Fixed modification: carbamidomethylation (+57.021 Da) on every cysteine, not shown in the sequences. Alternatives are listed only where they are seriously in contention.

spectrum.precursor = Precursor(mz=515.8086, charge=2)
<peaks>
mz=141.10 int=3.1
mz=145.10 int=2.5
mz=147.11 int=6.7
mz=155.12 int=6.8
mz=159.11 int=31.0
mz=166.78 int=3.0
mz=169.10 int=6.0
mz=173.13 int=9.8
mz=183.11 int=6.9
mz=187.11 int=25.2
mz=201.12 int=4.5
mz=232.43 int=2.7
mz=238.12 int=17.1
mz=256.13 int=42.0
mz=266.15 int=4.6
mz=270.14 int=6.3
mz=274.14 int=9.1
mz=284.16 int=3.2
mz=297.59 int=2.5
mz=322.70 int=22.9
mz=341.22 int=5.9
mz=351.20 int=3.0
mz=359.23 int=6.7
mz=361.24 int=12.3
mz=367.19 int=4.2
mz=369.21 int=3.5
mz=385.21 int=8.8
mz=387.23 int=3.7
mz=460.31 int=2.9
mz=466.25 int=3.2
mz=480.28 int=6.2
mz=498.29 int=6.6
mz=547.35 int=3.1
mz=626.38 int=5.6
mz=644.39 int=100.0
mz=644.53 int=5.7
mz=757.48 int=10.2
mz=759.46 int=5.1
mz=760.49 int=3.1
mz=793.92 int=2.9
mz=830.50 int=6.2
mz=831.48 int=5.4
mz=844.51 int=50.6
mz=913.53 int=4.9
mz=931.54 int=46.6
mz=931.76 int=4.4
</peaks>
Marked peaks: 147.11: y1, 361.24: y3, 460.31: y4, 547.35: y5, 644.39: y6, 322.70: y6++, 757.48: y7, 844.51: y8, 931.54: y9, 187.11: b2, 274.14: b3, 387.23: b4, 626.38: y6-H2O, 913.53: y9-H2O, 169.10: b2-H2O, 256.13: b3-H2O, 369.21: b4-H2O, 159.11: a2, 359.23: a4, 173.13: int(SL-CO), 183.11: int(SL-H2O), 201.12: int(SL), 385.21: int(SSLP), 498.29: int(PSVTL)
Top candidate: VSSLPSVTLK
Confidence: 99%
PTMs: none
Intensity explained: 80%
Bond coverage: 8 of 9
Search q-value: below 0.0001
Protein: Cathepsin D (Ctsd, G3I4W7)
Protein positions: 328-337
Organism: Cricetulus griseus
Residues the ladder does not order: T8-L9

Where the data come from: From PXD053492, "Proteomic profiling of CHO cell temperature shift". Biological source: Cricetulus griseus. The sample: strain: CHO-K1 (monoclonal antibody producing); material: cells; medium: SFM-II; treatment: temperature shift to 31 °C. Protein cleavage by trypsin. The instrument was Orbitrap Eclipse, and the fragmentation method was HCD.